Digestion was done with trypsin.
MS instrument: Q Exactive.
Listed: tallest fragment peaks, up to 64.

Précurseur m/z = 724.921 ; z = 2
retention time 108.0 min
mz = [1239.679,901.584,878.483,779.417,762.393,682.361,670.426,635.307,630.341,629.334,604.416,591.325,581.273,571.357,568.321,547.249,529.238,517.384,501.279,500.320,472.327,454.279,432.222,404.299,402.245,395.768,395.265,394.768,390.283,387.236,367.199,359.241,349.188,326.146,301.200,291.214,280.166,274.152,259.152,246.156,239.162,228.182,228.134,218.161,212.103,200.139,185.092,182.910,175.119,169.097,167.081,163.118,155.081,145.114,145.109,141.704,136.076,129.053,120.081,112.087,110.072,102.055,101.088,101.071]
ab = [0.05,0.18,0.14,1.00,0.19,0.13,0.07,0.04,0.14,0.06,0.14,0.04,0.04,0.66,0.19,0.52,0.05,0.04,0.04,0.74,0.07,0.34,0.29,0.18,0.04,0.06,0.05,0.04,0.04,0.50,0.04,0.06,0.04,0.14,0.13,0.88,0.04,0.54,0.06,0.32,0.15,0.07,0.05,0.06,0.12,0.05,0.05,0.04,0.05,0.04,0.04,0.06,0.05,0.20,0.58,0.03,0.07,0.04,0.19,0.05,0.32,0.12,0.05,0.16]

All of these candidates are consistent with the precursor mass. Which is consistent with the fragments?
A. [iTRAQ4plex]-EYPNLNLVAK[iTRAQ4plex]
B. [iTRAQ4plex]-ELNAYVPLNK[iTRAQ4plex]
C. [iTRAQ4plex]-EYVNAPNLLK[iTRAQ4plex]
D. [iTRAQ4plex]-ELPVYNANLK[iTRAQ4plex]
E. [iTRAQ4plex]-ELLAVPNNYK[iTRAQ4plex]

E: [iTRAQ4plex]-ELLAVPNNYK[iTRAQ4plex]. b and y ions with a match: 2 for A, 4 for B, 4 for C, 4 for D and 11 for E.

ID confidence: high, 99%
Interpreted peaks: 102.055 imm(E), 136.076 imm(Y), 145.109 whole tag, 212.103 internal PN, 246.156 a1, 274.152 b1, 291.214 y1, 326.146 internal PNN, 359.241 a2, 387.236 b2, 454.279 y2, 472.327 a3, 500.320 b3, 568.321 y3, 571.357 b4, 670.426 b5, 682.361 y4, 762.393 y5-17, 779.417 y5, 878.483 y6